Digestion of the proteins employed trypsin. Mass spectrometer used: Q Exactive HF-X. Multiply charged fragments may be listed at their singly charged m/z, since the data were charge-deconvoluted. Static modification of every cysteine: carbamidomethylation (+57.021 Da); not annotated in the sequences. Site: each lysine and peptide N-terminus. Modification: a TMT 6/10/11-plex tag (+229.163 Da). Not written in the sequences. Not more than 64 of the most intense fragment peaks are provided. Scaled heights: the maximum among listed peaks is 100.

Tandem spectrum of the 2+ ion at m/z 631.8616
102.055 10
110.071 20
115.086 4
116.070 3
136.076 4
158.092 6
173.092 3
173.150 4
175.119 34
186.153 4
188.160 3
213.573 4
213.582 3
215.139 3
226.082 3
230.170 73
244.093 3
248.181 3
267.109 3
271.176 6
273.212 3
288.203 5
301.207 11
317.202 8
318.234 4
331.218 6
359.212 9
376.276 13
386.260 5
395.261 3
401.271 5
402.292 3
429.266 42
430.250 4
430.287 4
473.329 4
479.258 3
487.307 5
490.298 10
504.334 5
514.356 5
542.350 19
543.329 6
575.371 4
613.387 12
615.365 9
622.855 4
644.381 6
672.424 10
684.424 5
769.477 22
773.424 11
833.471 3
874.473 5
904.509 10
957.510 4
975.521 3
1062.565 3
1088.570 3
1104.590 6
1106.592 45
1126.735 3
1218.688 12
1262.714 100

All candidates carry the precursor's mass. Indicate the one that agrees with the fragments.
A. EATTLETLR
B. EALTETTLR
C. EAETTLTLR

B, sequence EALTETTLR. A count of matched b and y ions gives 8 for A, 12 for B and 8 for C.

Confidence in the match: almost certain, 99%
Peaks accounted for:
mz,ion
102.055,imm E
158.092,y1-NH3
175.119,y1
230.170,cleaved tag
271.176,y2-NH3
288.203,y2
331.218,a1
359.212,b1
430.250,b2
490.298,y4
543.329,b3
622.855,precursor-H2O^2+
644.381,b4
773.424,b5
833.471,y7
874.473,b6
904.509,y8
957.510,b7-H2O
975.521,b7
1262.714,precursor